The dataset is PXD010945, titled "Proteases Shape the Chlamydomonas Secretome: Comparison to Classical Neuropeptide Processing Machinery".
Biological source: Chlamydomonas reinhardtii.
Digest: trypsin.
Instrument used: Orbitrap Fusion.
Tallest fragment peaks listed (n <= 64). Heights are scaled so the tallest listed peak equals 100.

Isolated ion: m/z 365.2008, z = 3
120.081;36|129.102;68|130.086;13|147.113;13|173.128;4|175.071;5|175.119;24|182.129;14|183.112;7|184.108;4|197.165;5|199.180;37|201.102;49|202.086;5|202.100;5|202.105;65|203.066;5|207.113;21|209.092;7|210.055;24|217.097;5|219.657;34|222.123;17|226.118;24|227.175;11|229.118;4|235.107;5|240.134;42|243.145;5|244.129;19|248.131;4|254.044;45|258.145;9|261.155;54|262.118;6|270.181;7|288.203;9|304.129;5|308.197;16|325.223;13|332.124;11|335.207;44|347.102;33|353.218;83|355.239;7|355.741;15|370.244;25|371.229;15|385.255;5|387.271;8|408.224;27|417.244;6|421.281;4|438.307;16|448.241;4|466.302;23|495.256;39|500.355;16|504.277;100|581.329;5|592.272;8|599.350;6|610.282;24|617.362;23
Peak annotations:
120.081 → F immonium
129.102 → y1-H2O
130.086 → y1-NH3
147.113 → y1
240.134 → b2-H2O
243.145 → y2-H2O
244.129 → y2-NH3
248.131 → y4^2
258.145 → b2
261.155 → y2
353.218 → b3-H2O
371.229 → b3
408.224 → y3
466.302 → b4-H2O
495.256 → y4
581.329 → b5-H2O
592.272 → y5-H2O
610.282 → y5
Call: EKLIDSFNK
Match confidence: 0.99
Could also be: n/a
Modifications: none | Calculated mass: 1092.5815 Da | Error: -0.9 ppm | Matched intensity: 38% | Cleavages seen: 7 of 8 | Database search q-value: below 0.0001 | Protein match: Alpha-1,4 glucan phosphorylase (PHOA, Q2VA40)